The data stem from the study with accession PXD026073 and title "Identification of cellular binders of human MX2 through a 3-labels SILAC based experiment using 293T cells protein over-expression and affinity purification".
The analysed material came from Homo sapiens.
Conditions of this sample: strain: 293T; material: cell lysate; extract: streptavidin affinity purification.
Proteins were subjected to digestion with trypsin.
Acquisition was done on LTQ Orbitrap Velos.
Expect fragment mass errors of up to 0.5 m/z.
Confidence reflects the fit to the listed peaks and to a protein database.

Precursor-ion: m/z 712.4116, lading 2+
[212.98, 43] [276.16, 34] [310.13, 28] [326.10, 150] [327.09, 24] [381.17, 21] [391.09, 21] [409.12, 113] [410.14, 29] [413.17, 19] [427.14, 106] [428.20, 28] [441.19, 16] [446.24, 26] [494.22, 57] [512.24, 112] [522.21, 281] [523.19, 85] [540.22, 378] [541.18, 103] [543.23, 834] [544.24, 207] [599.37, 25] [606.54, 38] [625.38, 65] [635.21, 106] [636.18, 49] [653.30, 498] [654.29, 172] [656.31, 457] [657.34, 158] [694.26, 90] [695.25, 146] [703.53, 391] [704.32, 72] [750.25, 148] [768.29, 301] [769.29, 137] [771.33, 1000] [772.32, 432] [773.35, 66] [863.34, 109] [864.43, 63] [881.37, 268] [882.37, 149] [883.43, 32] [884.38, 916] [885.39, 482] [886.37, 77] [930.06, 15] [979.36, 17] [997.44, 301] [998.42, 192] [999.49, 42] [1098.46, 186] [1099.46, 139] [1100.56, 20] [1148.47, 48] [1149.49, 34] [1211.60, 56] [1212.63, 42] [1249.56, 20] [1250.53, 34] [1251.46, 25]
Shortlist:
#1 PDLTLIDLPGITR [possible, 50%]
#2 PDLTIIDLPGITR [possible, 50%]
Leucine and isoleucine cannot be told apart here.
Peak assignments for the leading candidate: y2 276.16, y4 446.24, y5 543.23, y6 656.31, y7 771.33, y8 884.38, y9 997.44, y10 1098.46, y11 1211.60, b2 212.98, b3 326.10, b4 427.14, b5 540.22, b6 653.30, b7 768.29, b8 881.37, b11 1148.47, b12 1249.56, b4-H2O 409.12, b5-H2O 522.21, b6-H2O 635.21, b7-H2O 750.25, b8-H2O 863.34, a5 512.24, p-H2O(2+) 703.53, b5-H2O M+1 523.19, b5 M+1 541.18, y5 M+1 544.24, b6-H2O M+1 636.18, b6 M+1 654.29, y6 M+1 657.34, b7 M+1 769.29, y7 M+1 772.32, b8-H2O M+1 864.43, b8 M+1 882.37, y8 M+1 885.39, y9 M+1 998.42, y10 M+1 1099.46, b11 M+1 1149.49, y11 M+1 1212.63